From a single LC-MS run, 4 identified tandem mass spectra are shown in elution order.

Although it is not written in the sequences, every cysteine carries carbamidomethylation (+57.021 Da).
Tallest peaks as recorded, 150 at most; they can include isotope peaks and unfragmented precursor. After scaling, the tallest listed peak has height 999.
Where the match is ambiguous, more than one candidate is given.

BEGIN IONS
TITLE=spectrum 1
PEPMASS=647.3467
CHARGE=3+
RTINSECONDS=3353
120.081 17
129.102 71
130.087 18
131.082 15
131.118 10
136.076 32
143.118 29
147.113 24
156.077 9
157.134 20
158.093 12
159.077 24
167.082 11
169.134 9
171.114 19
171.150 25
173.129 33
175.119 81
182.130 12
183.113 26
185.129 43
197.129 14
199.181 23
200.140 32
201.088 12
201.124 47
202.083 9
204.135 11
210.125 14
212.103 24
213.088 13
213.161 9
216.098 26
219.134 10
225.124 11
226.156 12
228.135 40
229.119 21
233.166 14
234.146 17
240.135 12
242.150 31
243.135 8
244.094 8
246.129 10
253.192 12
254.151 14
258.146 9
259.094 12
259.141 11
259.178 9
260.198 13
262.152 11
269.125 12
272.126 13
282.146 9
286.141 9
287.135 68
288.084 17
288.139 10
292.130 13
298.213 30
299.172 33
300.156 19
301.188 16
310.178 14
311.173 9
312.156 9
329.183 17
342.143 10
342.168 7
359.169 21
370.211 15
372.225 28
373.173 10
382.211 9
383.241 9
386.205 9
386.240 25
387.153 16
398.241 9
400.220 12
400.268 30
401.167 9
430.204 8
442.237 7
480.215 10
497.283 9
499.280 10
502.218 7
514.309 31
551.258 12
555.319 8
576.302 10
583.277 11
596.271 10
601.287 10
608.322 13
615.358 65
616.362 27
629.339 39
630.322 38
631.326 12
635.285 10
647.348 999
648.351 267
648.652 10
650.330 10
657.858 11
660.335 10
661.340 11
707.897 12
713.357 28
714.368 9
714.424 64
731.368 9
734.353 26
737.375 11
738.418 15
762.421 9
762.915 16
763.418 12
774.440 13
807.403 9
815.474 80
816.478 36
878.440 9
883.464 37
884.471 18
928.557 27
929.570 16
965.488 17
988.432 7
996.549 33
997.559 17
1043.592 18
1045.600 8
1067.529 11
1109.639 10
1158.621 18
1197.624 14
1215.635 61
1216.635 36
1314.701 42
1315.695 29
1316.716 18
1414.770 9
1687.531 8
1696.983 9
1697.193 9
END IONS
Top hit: GVN[Deamidated]IQIVGDDLTVTNPKR - 0.85
Ions assigned:
m/z 129.102: a2
m/z 158.093: y1-NH3
m/z 175.119: y1
m/z 272.126: b3
m/z 288.084: internal GDD
m/z 383.241: y3-NH3
m/z 387.153: internal VGDD
m/z 398.241: internal QIVG
m/z 400.268: y3
m/z 401.167: internal GDDL
m/z 497.283: y4-NH3
m/z 514.309: y4
m/z 608.322: y11++
m/z 615.358: y5
m/z 616.362: y5 isotope
m/z 657.858: y12++
m/z 714.424: y6
m/z 815.474: y7
m/z 816.478: y7 isotope
m/z 883.464: b17++
m/z 928.557: y8
m/z 1043.592: y9
m/z 1158.621: y10
m/z 1197.624: y11-H2O
m/z 1215.635: y11
m/z 1216.635: y11 isotope
m/z 1314.701: y12
m/z 1315.695: y12 isotope

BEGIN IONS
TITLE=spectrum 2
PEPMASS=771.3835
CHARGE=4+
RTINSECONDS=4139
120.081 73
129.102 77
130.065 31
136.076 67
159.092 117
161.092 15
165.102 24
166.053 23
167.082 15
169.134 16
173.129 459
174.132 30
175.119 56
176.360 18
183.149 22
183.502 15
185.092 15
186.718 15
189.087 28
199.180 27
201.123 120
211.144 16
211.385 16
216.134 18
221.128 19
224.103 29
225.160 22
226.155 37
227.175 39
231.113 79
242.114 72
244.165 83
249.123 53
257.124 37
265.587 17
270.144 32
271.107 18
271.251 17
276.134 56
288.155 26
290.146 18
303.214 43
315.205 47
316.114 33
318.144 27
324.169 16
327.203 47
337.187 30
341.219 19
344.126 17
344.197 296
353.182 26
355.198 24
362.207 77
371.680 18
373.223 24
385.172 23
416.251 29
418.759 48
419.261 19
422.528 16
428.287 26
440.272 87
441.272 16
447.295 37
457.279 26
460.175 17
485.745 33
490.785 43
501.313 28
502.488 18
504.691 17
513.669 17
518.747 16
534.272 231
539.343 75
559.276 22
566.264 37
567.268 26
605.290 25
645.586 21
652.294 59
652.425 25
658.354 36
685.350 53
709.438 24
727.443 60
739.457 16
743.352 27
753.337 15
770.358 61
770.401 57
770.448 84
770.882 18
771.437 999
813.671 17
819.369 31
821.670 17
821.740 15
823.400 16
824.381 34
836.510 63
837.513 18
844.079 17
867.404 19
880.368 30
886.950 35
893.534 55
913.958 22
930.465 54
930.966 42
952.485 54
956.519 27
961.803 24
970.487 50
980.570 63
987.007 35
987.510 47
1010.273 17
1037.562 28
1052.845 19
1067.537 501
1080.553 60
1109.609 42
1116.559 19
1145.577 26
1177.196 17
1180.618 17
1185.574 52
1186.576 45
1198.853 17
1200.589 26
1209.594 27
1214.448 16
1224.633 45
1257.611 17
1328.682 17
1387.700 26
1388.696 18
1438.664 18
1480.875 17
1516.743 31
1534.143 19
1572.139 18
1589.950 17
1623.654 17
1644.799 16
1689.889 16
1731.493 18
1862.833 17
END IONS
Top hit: SLSTFQQMWISKQEYDESGPSIVHRK selected as M+1 - 0.90
Ions assigned:
m/z 120.081: immonium F
m/z 129.102: y1-H2O
m/z 136.076: immonium Y
m/z 159.092: immonium W
m/z 173.129: a2
m/z 174.132: a2 isotope
m/z 201.123: b2
m/z 224.103: internal SGP-H2O
m/z 242.114: internal SGP
m/z 270.144: b3-H2O
m/z 288.155: b3
m/z 303.214: y2
m/z 355.198: internal GPSI
m/z 418.759: y7++
m/z 419.261: y7++ isotope
m/z 440.272: y3
m/z 441.272: y3 isotope
m/z 457.279: internal ISKQ
m/z 490.785: y9++
m/z 539.343: y4
m/z 652.425: y5
m/z 685.350: y12-H2O++
m/z 739.457: y6
m/z 836.510: y7
m/z 837.513: y7 isotope
m/z 886.950: y15++
m/z 893.534: y8
m/z 930.465: y16++
m/z 930.966: y16++ isotope
m/z 980.570: y9
m/z 987.007: y17++
m/z 987.510: y17++ isotope
m/z 1109.609: y10
m/z 1145.577: y19++
m/z 1200.589: y20-H2O++
m/z 1209.594: y20++
m/z 1224.633: y11
m/z 1387.700: y12
m/z 1388.696: y12 isotope
m/z 1516.743: y13
m/z 1644.799: y14

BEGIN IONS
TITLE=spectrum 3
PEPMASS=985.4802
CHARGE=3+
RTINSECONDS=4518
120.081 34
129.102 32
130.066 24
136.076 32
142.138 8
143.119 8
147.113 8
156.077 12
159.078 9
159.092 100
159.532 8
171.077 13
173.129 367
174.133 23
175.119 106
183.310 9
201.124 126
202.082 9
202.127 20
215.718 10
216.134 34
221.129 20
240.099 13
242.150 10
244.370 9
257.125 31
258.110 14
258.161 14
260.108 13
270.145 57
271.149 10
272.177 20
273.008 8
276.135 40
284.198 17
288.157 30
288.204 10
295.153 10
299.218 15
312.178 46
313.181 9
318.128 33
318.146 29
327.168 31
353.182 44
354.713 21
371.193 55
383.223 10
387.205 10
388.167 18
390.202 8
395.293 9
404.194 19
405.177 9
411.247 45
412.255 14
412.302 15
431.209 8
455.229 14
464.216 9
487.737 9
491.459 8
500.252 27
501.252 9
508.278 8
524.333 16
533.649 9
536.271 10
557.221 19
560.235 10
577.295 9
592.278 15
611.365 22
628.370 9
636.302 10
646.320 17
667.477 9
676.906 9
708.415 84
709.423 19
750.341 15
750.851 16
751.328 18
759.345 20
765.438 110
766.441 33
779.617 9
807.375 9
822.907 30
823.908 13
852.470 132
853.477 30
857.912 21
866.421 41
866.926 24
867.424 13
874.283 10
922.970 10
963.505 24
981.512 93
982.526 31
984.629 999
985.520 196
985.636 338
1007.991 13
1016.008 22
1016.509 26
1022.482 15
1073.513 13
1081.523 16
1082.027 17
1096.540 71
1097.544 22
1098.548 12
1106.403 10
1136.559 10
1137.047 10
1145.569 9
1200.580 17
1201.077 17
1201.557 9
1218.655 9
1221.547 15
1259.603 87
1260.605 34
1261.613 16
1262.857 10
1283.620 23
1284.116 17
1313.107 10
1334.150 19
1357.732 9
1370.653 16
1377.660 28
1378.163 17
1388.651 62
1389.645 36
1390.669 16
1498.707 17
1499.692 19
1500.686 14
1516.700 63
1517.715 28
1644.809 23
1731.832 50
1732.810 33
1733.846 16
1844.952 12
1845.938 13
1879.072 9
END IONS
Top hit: SLSTFQQMWISKQEYDESGPSIVHR selected as M+1 - 0.85
Ions assigned:
m/z 120.081: immonium F
m/z 136.076: immonium Y
m/z 159.092: immonium W
m/z 173.129: a2
m/z 174.133: a2 isotope
m/z 175.119: y1
m/z 201.124: b2
m/z 202.127: b2 isotope
m/z 216.134: internal SK
m/z 240.099: internal QE-H2O
m/z 257.125: internal QQ
m/z 258.110: internal QE
m/z 260.108: internal QM
m/z 270.145: b3-H2O
m/z 271.149: b3-H2O isotope
m/z 276.135: internal FQ
m/z 288.157: b3
m/z 295.153: y2-NH3
m/z 312.178: y2
m/z 313.181: y2 isotope
m/z 318.128: internal MW
m/z 354.713: y6++
m/z 371.193: b4-H2O
m/z 383.223: y7++
m/z 387.205: internal WIS
m/z 388.167: internal QQM
m/z 404.194: internal FQQ
m/z 411.247: y3
m/z 412.255: y3 isotope
m/z 431.209: internal MWI
m/z 464.216: internal STFQ
m/z 508.278: a5
m/z 524.333: y4
m/z 536.271: b5
m/z 611.365: y5
m/z 646.320: b6-H2O
m/z 708.415: y6
m/z 709.423: y6 isotope
m/z 750.341: y13-NH3++
m/z 765.438: y7
m/z 766.441: y7 isotope
m/z 822.907: y14++
m/z 852.470: y8
m/z 853.477: y8 isotope
m/z 857.912: y15-NH3++
m/z 866.421: y15++
m/z 866.926: y15++ isotope
m/z 867.424: y15++ 2nd isotope
m/z 922.970: y16++
m/z 963.505: y9-H2O
m/z 981.512: y9
m/z 1016.008: y17++
m/z 1016.509: y17++ isotope
m/z 1081.523: y18++
m/z 1082.027: y18++ isotope
m/z 1096.540: y10
m/z 1097.544: y10 isotope
m/z 1098.548: y10 2nd isotope
m/z 1136.559: y19-H2O++
m/z 1137.047: y19-NH3++
m/z 1200.580: y20-H2O++
m/z 1201.077: y20-H2O++ isotope
m/z 1259.603: y11
m/z 1260.605: y11 isotope
m/z 1261.613: y11 2nd isotope
m/z 1313.107: b23-NH3++
m/z 1370.653: y12-H2O
m/z 1388.651: y12
m/z 1389.645: y12 isotope
m/z 1498.707: y13-H2O
m/z 1499.692: y13-NH3
m/z 1500.686: y13-NH3 isotope
m/z 1516.700: y13
m/z 1517.715: y13 isotope
m/z 1644.809: y14
m/z 1731.832: y15

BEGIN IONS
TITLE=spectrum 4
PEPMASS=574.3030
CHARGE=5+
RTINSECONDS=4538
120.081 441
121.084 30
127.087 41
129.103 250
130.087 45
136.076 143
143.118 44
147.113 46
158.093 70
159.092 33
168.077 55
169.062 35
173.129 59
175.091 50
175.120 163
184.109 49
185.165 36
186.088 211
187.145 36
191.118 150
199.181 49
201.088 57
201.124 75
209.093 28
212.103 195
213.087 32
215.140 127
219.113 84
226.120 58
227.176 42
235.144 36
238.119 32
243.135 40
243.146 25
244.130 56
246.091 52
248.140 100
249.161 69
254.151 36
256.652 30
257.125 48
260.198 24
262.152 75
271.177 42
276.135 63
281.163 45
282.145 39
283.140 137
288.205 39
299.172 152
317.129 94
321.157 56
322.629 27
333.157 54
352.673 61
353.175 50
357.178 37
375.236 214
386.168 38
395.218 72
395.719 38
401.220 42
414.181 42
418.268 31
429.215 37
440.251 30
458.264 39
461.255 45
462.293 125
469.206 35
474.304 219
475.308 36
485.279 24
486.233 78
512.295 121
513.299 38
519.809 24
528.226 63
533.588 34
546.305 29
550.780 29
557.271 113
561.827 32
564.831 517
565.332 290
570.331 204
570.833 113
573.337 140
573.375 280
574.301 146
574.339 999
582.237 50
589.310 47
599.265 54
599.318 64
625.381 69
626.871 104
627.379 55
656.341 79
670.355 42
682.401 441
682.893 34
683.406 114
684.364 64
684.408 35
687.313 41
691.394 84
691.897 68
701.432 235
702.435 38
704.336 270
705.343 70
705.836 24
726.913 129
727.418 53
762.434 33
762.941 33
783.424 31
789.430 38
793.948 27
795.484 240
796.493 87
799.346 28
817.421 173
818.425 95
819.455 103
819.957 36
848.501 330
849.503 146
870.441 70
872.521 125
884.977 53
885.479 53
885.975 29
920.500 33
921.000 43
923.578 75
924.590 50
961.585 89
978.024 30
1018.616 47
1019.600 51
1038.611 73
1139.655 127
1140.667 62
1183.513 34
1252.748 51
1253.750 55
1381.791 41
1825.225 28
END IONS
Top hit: FANKQDLPNAMNAAEITDKLGLHSLR - 0.99
Ions assigned:
m/z 120.081: immonium F
m/z 121.084: immonium F isotope
m/z 158.093: y1-NH3
m/z 173.129: internal SL-CO
m/z 175.120: y1
m/z 184.109: internal PN-CO
m/z 186.088: internal AN
m/z 187.145: internal IT-CO
m/z 191.118: a2
m/z 201.088: internal AE
m/z 201.124: internal SL
m/z 212.103: internal PN
m/z 215.140: internal IT
m/z 219.113: b2
m/z 243.135: internal EI
m/z 243.146: internal NK
m/z 244.130: internal DK
m/z 246.091: internal MN
m/z 248.140: y4-NH3++
m/z 256.652: y4++
m/z 257.125: internal NAA
m/z 271.177: y2-NH3
m/z 283.140: internal PNA
m/z 288.205: y2
m/z 317.129: internal NAM
m/z 333.157: b3
m/z 352.673: b6++
m/z 353.175: b6++ isotope
m/z 357.178: internal QDL
m/z 375.236: y3
m/z 386.168: internal NAAE
m/z 414.181: internal PNAM
m/z 458.264: internal ITDK
m/z 461.255: b4
m/z 462.293: y8++
m/z 486.233: internal NKQD
m/z 512.295: y4
m/z 513.299: y4 isotope
m/z 519.809: y9++
m/z 528.226: internal PNAMN
m/z 570.331: y10++
m/z 570.833: y10++ isotope
m/z 574.301: precursor^5
m/z 589.310: b5
m/z 599.265: internal PNAMNA
m/z 625.381: y5
m/z 626.871: y11++
m/z 682.401: y6
m/z 683.406: y6 isotope
m/z 684.364: y19+++
m/z 684.408: y6 2nd isotope
m/z 687.313: b6-NH3
m/z 691.394: y12++
m/z 691.897: y12++ isotope
m/z 704.336: b6
m/z 705.343: b6 isotope
m/z 726.913: y13++
m/z 727.418: y13++ isotope
m/z 762.434: y14++
m/z 762.941: y14++ isotope
m/z 789.430: a7
m/z 795.484: y7
m/z 796.493: y7 isotope
m/z 817.421: b7
m/z 818.425: b7 isotope
m/z 819.455: y15++
m/z 819.957: y15++ isotope
m/z 884.977: y16++
m/z 885.479: y16++ isotope
m/z 885.975: y16++ 2nd isotope
m/z 920.500: y17++
m/z 921.000: y17++ isotope
m/z 923.578: y8
m/z 924.590: y8 isotope
m/z 1038.611: y9
m/z 1139.655: y10
m/z 1140.667: y10 isotope
m/z 1252.748: y11
m/z 1253.750: y11 isotope
m/z 1381.791: y12

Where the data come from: The biological material was derived from Homo sapiens. Conditions of this sample: clinical group: histologically normal; time: fetal; material: liver; extract: basic reversed-phase peptide fractionation; method: basic reversed-phase fractionation, LTQ Orbitrap Elite; fraction: 02. MS/MS fragmentation: HCD.